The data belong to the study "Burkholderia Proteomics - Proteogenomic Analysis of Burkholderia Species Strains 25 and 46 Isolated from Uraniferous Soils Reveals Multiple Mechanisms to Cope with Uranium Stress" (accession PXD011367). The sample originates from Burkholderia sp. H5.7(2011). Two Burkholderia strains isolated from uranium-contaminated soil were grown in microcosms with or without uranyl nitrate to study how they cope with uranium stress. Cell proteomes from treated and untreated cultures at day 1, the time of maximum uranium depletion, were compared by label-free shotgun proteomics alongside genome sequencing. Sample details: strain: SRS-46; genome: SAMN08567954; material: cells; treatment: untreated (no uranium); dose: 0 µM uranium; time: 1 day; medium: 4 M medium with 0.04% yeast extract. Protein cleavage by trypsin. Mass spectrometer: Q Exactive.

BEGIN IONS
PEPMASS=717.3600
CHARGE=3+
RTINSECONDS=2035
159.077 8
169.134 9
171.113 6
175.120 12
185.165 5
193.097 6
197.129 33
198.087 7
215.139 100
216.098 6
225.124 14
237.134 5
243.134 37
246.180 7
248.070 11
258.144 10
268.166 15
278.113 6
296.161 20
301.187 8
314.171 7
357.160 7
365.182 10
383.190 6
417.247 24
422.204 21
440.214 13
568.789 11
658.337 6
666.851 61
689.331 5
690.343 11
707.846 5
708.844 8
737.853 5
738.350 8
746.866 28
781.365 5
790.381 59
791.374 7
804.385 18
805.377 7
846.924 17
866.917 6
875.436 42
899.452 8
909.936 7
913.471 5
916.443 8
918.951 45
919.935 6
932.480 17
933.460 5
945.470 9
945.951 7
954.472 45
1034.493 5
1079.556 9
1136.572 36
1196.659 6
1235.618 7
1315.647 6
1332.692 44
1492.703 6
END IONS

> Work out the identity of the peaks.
{"internal AS": 159.077, "internal PV-CO": 169.134, "internal GL": 171.113, "internal PV": 197.129, "internal ASG-H2O": 198.087, "a(2)": 215.139, "internal ASG": 216.098, "b(2)-H2O": 225.124, "b(2)": 243.134, "y(2)": 246.180, "internal SC[Carbamidomethyl]": 248.070, "internal SGL": 258.144, "b(3)-H2O": 296.161, "b(3)": 314.171, "internal C[Carbamidomethyl]PV": 357.160, "b(4)-H2O": 383.190, "y(4)": 417.247, "b(5)-H2O": 440.214, "y(11) 2+": 568.789, "b(7)": 658.337, "y(13) 2+": 666.851, "y(7)": 690.343, "y(14)-H2O 2+": 737.853, "y(14)-NH3 2+": 738.350, "y(14) 2+": 746.866, "y(15) 2+": 790.381, "y(8)": 804.385, "y(16) 2+": 846.924, "y(17)-NH3 2+": 866.917, "y(17) 2+": 875.436, "y(18)-H2O 2+": 909.936, "y(18) 2+": 918.951, "y(9)": 932.480, "y(19)-H2O 2+": 945.470, "y(19)-NH3 2+": 945.951, "y(19) 2+": 954.472, "y(10)": 1079.556, "y(11)": 1136.572, "y(13)": 1332.692}

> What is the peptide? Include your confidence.
ELASGLSC[Carbamidomethyl]PVGFKNGTDGNVK
P(correct): 99%
Not ruled out: -

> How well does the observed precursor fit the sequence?
Calculation gives m/z 717.3564, hence an error of +5.0 ppm.